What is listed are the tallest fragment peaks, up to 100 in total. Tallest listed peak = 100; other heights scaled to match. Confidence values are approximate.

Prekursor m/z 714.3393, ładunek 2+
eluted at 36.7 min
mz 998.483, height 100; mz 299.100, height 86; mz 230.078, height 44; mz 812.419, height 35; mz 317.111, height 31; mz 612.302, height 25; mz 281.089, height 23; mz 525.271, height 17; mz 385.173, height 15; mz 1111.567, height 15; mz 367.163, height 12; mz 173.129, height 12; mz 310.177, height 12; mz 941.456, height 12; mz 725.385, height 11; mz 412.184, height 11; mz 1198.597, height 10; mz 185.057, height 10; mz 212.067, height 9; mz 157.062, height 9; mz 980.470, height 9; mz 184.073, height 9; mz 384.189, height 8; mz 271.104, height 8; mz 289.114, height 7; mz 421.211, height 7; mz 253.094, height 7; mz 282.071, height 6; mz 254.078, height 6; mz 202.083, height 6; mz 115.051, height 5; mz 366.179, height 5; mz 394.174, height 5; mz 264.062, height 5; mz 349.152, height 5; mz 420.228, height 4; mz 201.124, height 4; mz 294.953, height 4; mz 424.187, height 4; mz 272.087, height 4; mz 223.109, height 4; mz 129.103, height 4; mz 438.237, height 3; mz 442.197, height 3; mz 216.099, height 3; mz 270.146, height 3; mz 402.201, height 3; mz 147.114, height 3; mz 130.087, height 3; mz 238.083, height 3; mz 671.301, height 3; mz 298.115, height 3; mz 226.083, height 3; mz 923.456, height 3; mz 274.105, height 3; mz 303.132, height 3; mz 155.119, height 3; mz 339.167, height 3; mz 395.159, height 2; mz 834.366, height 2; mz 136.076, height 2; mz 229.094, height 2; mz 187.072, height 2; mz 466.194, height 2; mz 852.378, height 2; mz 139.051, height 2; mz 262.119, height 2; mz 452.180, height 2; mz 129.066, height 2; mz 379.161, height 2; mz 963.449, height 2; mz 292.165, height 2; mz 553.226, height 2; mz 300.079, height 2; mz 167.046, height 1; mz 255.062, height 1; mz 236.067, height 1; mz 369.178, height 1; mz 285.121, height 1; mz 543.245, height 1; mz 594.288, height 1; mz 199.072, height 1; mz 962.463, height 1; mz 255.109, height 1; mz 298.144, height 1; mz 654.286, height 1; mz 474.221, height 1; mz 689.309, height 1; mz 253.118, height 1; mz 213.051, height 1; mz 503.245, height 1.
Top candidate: NN(+0.98)SIGESLSSQYK [possible] / N(+0.98)NSIGESLSSQYK [possible]
The site of the modification is ambiguous.
Peak labels (top candidate): 998.48 = y9+; 299.10 = b3-H2O+; 230.08 = b2+; 812.42 = y7+; 317.11 = b3+; 612.30 = y5+; 525.27 = y4+; 1111.57 = y10+; 173.13 = SI-CO internal; 310.18 = y2+; 941.46 = y8+; 725.39 = y6+; 412.18 = b4-H2O+; 1198.60 = y11+; 212.07 = b2-H2O+; 980.47 = y9-H2O+; 289.11 = a3+; 421.21 = y3-NH3+; 202.08 = a2+; 420.23 = y3-H2O+; 201.12 = SI internal; 129.10 = y1-H2O+; 438.24 = y3+; 216.10 = SQ internal; 147.11 = y1+; 130.09 = y1-NH3+; 923.46 = y8-H2O+; 274.11 = GES internal; 303.13 = SSQ internal; 136.08 = immonium Y; 187.07 = GE internal; 466.19 = SSQY internal; 379.16 = SQY internal; 292.17 = y2-H2O+; 285.12 = SSQ-H2O internal; 594.29 = y5-H2O+; 213.05 = b2-NH3+

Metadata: The material is from Homo sapiens. Enzyme: trypsin. Fragmentation: HCD.